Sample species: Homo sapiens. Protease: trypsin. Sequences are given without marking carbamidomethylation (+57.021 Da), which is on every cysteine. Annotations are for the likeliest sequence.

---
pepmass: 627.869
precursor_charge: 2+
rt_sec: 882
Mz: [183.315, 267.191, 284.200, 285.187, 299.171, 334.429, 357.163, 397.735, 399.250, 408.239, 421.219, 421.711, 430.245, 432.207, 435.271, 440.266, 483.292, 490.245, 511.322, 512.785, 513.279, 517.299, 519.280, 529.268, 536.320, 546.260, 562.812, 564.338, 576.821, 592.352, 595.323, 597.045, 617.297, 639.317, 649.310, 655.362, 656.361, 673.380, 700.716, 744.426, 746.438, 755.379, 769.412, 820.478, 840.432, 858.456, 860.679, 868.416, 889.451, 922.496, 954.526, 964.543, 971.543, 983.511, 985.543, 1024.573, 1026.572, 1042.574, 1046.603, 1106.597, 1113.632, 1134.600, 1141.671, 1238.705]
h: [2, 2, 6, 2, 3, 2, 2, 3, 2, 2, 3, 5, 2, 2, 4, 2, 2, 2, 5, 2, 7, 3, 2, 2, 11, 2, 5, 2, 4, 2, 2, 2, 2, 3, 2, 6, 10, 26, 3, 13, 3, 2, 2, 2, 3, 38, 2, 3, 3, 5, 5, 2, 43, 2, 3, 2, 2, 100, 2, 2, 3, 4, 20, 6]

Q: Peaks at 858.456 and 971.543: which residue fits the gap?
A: The residue mass of leucine or isoleucine (L/I) is 113.084, which matches the gap of 113.087.

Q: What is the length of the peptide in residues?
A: The peptide is 11 residues long.

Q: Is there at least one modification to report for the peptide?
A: None.

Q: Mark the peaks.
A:
- y3 +FLR, 435.271
- y4 +T, 536.320
- y5 +H, 673.380
- y6 +A, 744.426
- y7 +N, 858.456
- y8 +L, 971.543
- y9 +A, 1042.574
- b3 +IVA, 284.200
- b5 +LN, 511.322
- b8 +AHT, 820.478
- y5-H2O, 655.362
- y5-NH3, 656.361
- y7-H2O, 840.432
- y7-NH3(2+), 421.219
- y8-NH3, 954.526
- y9-H2O, 1024.573
- y9-H2O(2+), 512.785
- y9-NH3(2+), 513.279
- y10-NH3(2+), 562.812
- internal-ALN, 299.171

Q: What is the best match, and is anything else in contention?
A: IVALNAHTFLR (prob. 99%)

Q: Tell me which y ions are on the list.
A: y3, y4, y5, y6, y7, y8 and y9.